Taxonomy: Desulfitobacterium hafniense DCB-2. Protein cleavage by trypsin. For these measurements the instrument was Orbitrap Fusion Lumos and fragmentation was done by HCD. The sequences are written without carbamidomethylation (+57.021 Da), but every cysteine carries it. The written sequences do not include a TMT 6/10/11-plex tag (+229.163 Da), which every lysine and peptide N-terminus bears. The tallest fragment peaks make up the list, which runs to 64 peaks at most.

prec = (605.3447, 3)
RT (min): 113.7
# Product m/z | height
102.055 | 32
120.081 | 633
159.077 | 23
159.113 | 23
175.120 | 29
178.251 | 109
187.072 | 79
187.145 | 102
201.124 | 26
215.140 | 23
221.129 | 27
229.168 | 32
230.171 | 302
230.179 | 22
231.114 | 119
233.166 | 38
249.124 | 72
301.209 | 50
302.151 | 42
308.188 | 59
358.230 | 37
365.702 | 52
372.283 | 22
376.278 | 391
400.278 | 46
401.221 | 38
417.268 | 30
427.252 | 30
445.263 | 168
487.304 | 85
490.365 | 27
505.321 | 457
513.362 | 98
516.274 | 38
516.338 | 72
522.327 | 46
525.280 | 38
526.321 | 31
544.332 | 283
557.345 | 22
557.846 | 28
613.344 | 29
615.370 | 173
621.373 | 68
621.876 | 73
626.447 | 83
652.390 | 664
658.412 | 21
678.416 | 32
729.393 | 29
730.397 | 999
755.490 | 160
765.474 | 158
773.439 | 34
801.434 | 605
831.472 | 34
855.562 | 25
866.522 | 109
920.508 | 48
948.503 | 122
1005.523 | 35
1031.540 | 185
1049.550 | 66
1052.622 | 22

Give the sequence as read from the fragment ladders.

The precursor m/z of 605.3447 at charge 3+ translates to a neutral mass of 1813.012 Da.

With water plus a proton (19.018) as the starting point, the y ladder from the C-terminus reads:
y1 376.278: +357.260 = K(+229.16)
y2 505.321: +129.043 = E
y3 652.390: +147.069 = F
y4 765.474: +113.084 = L/I
y5 866.522: +101.048 = T
MH+ exceeds the last y ion by 947.50, corresponding to residues left unassigned

The b series is read from the N-terminus and starts from a proton (1.007):
b1 301.209: +300.202 = A with the terminal +229.16
b2 358.230: +57.021 = G
b3 445.263: +87.033 = S
b4 544.332: +99.069 = V
b5 615.370: +71.038 = A
b6 730.397: +115.027 = D
b7 801.434: +71.037 = A
b8 948.503: +147.069 = F
b9 1049.550: +101.047 = T

The matching sequence is AGSVADAFTLFEK, which has a calculated mass of 1813.003 Da. The steps do not tell L from I, so the letters chosen there are not shown by the ladders.

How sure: very high
Fragment annotation: 376.278 -> y1 | 505.321 -> y2 | 652.390 -> y3 | 765.474 -> y4 | 866.522 -> y5 | 301.209 -> b1 | 358.230 -> b2 | 445.263 -> b3 | 544.332 -> b4 | 615.370 -> b5 | 730.397 -> b6 | 801.434 -> b7 | 948.503 -> b8 | 1049.550 -> b9 | 427.252 -> b3-H2O | 526.321 -> b4-H2O | 1031.540 -> b9-H2O | 417.268 -> a3 | 516.338 -> a4 | 773.439 -> a7 | 920.508 -> a8 | 159.077 -> internal-AD-CO | 187.072 -> internal-AD | 187.145 -> internal-TL-CO | 215.140 -> internal-TL | 221.129 -> internal-FT-CO | 231.114 -> internal-FT-H2O | 249.124 -> internal-FT | 102.055 -> Imm-E | 120.081 -> Imm-F | 230.171 -> tag ion